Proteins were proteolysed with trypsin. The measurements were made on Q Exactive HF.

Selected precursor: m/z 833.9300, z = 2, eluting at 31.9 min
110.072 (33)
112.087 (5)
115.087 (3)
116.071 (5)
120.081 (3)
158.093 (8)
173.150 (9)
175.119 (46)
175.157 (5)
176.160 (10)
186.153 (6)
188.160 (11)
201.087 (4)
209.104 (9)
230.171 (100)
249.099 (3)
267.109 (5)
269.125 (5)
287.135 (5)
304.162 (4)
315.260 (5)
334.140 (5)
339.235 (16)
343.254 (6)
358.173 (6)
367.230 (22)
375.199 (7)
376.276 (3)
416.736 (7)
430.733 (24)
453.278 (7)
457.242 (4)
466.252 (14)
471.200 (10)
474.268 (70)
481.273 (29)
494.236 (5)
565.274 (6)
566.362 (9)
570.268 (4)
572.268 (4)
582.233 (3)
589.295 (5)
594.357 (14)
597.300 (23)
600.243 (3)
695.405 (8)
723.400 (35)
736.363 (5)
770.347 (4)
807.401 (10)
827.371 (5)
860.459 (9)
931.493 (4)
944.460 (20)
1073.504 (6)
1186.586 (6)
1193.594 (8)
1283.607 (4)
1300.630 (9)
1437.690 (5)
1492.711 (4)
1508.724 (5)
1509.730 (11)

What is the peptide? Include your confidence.
* [+229.1629]-HNLEHAFDVAER	0.99

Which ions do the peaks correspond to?
110.072 is H immonium, 112.087 is R-NH3 immonium, 120.081 is F immonium, 158.093 is y1-NH3, 175.119 is y1, 201.087 is AE internal, 209.104 is HA internal, 230.171 is tag ion, 249.099 is EH-H2O internal, 267.109 is EH internal, 287.135 is y2-NH3, 304.162 is y2, 334.140 is AFD internal, 339.235 is a1, 358.173 is y3-NH3, 367.230 is b1, 375.199 is y3, 453.278 is a2, 457.242 is y4-NH3, 466.252 is b6^2, 471.200 is HAFD internal, 474.268 is y4, 481.273 is b2, 494.236 is NLEH internal, 566.362 is a3, 572.268 is y5-NH3, 589.295 is y5, 594.357 is b3, 597.300 is b8^2, 695.405 is a4, 723.400 is b4, 736.363 is y6, 807.401 is y7, 860.459 is b5, 931.493 is b6, 944.460 is y8, 1073.504 is y9, 1186.586 is y10, 1193.594 is b8, 1283.607 is y11-NH3, 1300.630 is y11

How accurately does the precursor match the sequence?
Computed m/z 833.9286, giving +1.7 ppm error.

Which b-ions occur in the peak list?
b1, b2, b3, b4, b5, b6 and b8.

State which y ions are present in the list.
y1, y2, y3, y4, y5, y6, y7, y8, y9, y10 and y11.

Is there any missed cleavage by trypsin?
There are none.